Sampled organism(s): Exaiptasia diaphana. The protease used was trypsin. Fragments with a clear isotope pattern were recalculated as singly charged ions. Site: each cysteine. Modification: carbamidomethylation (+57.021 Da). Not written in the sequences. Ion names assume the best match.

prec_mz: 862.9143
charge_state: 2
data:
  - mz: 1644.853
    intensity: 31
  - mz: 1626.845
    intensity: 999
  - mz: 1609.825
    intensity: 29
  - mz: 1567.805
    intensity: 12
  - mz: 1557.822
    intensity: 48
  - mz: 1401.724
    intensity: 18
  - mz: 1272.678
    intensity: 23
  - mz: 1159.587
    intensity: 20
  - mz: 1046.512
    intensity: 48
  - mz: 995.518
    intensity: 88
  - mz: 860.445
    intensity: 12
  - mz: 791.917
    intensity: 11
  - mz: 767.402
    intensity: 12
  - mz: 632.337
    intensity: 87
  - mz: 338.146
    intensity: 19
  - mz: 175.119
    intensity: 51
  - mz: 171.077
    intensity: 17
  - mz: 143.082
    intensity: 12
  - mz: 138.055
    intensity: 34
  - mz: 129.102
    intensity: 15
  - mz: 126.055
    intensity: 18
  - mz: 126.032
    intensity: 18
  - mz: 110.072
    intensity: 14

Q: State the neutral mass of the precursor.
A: Neutral mass = 2 × (m/z − 1.00728) = 1723.814 Da.

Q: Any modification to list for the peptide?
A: Yes; phosphorylation on S1.

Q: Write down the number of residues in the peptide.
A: A total of 14 residues.

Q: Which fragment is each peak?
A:
  995.518 b(9)-H3PO4+
  632.337 y(5)+
  175.119 y(1)+
  1046.512 y(9)+
  1557.822 y(13)+
  1272.678 y(11)+
  1159.587 y(10)+
  1401.724 y(12)+
  860.445 y(7)+
  767.402 b(7)-H3PO4+

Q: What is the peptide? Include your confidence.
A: S(ph)REILGEIDVQTER
Probability correct: 0.99
Other contenders: none close